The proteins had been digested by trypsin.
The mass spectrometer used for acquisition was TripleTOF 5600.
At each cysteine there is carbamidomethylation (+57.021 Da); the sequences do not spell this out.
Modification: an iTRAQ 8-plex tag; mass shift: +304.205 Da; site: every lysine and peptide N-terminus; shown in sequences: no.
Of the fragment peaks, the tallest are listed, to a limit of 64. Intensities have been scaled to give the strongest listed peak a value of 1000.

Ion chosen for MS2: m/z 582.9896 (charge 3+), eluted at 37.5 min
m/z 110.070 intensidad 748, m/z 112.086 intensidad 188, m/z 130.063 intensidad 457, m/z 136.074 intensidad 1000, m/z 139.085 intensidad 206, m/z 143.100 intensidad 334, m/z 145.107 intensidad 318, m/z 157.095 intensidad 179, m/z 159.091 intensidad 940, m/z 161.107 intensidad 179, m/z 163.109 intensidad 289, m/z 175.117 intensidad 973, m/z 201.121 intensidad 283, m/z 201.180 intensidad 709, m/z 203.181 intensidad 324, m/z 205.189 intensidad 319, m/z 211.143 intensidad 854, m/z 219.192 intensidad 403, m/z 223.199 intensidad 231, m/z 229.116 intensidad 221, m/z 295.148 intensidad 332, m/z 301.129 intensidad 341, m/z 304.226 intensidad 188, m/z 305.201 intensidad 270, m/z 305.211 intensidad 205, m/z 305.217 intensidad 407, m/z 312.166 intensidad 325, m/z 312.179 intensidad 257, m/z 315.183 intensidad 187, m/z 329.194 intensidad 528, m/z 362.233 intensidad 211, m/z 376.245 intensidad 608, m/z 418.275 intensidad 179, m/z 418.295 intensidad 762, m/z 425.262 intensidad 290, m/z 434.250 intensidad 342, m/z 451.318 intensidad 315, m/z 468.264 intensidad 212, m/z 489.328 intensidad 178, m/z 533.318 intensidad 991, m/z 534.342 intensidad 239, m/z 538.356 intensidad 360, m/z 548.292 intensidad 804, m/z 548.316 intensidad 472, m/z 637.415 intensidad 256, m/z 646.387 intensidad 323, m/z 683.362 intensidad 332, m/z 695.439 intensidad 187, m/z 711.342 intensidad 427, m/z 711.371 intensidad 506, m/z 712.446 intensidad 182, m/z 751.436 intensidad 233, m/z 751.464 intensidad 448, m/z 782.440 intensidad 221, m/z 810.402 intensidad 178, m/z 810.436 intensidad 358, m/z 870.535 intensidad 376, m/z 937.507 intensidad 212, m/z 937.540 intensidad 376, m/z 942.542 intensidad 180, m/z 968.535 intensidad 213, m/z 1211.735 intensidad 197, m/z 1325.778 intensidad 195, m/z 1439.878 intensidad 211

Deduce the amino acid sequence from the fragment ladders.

The neutral mass of the precursor (m/z 582.9896, 3+) is 1745.947 Da.

y ladder as read from the C-terminus, with water plus a proton (19.018) as the base:
y1 175.117: +156.099 = R
y2 312.179: +137.062 = H
y3 425.262: +113.083 = L/I
y4 538.356: +113.094 = L/I
y5 637.415: +99.059 = V
y6 751.464: +114.049 = N
y7 937.540: +186.076 = W
Taking the last y ion from MH+ leaves 809.41 = residues left unassigned

We read the b series from the N-terminus, starting from a proton (1.007):
b1 434.250: +433.243 = E with the terminal +304.21
b2 548.292: +114.042 = N
b3 711.371: +163.079 = Y
b4 810.436: +99.065 = V

The matched peptide is ENYVWNVLLHR, calculated mass 1745.952 Da. The ladders do not distinguish L from I.

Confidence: 0.99
Fragment matches:
y1 +R: 175.117
y2 +H: 312.179
y3 +L: 425.262
y4 +L: 538.356
y5 +V: 637.415
y6 +N: 751.464
y7 +W: 937.540
b1 +E: 434.250
b2 +N: 548.292
b3 +Y: 711.371
b4 +V: 810.436
y2-17: 295.148
a3: 683.362
a4: 782.440
imm(H): 110.070
imm(R-17): 112.086
imm(Y): 136.074
imm(W): 159.091
cleaved tag: 305.211